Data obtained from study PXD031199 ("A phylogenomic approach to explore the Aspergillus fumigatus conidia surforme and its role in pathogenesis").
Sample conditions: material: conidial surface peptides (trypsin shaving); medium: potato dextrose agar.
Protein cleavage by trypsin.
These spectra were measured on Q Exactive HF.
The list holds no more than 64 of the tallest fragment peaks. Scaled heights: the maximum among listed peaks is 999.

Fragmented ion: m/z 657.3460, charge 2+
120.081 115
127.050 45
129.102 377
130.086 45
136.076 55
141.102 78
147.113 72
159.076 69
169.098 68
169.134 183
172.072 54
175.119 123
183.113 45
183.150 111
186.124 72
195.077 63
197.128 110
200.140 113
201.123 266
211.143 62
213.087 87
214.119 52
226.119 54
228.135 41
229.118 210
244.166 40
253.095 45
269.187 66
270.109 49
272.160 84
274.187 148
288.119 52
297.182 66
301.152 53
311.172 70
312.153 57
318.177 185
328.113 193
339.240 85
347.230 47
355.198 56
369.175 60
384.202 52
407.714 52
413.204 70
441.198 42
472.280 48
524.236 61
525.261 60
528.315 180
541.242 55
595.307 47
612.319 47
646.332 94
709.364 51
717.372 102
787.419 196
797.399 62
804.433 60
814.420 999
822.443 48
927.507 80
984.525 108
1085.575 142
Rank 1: VETGLPAGWEVR
Est. probability: 99%
Other possibilities: none
Modifications: none; Chemical formula: C59H92N16O18; Monoisotopic mass: 1312.6776 Da; Precursor error: -0.1 ppm; Matched intensity: 43%; Backbone bonds with an ion: 8 of 11; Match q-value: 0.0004
What each peak is: {"y1+": 175.119, "y2+": 274.187, "y5+": 646.332, "y6+": 717.372, "y7+": 814.420, "y7++": 407.714, "y8+": 927.507, "y9+": 984.525, "y10+": 1085.575, "b2+": 229.118, "y7-NH3+": 797.399, "b3-H2O+": 312.153, "b4-H2O+": 369.175, "a2+": 201.123, "internal PAG": 226.119, "internal ETG-H2O": 270.109, "internal TGL": 272.160, "internal ETG": 288.119, "internal PAGWE": 541.242}